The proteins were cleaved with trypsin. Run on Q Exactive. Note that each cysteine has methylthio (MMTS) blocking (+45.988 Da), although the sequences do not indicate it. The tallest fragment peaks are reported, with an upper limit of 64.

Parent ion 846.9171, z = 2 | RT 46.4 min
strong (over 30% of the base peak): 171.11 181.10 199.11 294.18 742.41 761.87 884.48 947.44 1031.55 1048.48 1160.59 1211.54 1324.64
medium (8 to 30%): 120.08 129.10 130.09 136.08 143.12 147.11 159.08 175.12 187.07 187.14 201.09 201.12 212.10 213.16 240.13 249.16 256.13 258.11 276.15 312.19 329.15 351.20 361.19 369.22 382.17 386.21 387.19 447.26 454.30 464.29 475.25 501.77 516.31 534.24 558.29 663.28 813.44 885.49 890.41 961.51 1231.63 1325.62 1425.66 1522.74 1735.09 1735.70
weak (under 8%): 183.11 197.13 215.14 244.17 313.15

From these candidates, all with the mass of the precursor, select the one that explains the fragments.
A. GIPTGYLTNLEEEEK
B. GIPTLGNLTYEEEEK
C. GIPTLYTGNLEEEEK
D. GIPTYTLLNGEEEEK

C, peptide GIPTLYTGNLEEEEK. For the b and y ions, the match counts are 11 for A, 11 for B, 14 for C and 11 for D.

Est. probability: 99%
Matched peaks:
- y10, 1211.54
- y13^2, 761.87
- y9, 1048.48
- y8, 947.44
- internal-PT, 199.11
- internal-PT-H2O, 181.10
- y11, 1324.64
- internal-IPT-H2O, 294.18
- b2, 171.11
- internal-IPT, 312.19
- y12, 1425.66
- y1-H2O, 129.10
- internal-TG, 159.08
- a2, 143.12
- Imm-Y, 136.08
- y5, 663.28
- b4, 369.22
- y13, 1522.74
- y7, 890.41
- y4, 534.24
- y1, 147.11
- internal-TL-CO, 187.14
- b4-H2O, 351.20
- y2, 276.15
- b5-H2O, 464.29
- internal-PTLY, 475.25
- y1-NH3, 130.09
- y3-H2O, 387.19
- internal-TGNL, 386.21
- internal-TL, 215.14
- internal-TL-H2O, 197.13